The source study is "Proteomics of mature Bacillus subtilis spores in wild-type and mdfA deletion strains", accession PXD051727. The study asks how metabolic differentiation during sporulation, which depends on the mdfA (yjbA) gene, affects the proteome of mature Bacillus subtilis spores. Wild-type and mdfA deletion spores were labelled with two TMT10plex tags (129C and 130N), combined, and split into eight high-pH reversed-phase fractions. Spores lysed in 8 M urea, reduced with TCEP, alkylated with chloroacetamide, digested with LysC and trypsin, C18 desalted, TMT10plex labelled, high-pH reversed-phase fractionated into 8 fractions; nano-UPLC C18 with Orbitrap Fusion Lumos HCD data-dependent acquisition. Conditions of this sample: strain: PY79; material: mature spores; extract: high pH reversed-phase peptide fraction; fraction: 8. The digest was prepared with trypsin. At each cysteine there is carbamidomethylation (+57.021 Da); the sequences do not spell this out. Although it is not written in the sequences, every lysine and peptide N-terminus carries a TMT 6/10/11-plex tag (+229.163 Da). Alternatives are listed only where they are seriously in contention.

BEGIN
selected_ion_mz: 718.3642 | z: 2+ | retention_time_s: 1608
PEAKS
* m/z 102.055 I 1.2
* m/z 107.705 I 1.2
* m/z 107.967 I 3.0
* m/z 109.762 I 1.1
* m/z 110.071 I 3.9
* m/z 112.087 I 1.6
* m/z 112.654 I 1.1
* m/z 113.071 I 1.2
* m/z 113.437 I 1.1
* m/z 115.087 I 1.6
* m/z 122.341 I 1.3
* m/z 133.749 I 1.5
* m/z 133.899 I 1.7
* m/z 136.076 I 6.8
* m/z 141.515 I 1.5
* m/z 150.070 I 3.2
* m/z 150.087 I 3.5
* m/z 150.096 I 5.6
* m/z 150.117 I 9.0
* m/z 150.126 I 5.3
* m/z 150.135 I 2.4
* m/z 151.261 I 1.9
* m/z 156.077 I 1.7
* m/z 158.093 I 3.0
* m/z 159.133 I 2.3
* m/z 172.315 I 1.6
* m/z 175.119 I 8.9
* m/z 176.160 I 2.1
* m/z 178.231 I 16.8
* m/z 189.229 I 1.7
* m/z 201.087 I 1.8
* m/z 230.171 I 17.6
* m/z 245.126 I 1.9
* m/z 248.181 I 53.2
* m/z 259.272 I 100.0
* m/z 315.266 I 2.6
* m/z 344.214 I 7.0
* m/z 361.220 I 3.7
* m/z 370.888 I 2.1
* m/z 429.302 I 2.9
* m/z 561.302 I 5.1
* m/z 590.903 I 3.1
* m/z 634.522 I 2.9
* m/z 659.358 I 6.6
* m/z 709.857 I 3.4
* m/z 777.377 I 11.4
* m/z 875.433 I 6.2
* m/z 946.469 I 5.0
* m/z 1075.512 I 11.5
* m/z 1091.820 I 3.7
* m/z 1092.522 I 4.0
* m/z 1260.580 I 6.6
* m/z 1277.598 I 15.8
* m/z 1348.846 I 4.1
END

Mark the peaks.
175.119 -> y1; 361.220 -> y3; 561.302 -> y5; 777.377 -> y7; 1092.522 -> y10; 344.214 -> b1; 659.358 -> b4; 875.433 -> b6; 946.469 -> b7; 1075.512 -> b8; 158.093 -> y1-NH3; 245.126 -> y2-NH3; 429.302 -> a2; 709.857 -> parent-NH3(2+); 102.055 -> Imm-E; 112.087 -> Imm-R-NH3; 230.171 -> intact tag

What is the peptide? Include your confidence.
NISDSEAEVSR (confidence 0.99)

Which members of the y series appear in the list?
y1, y3, y5, y7 and y10.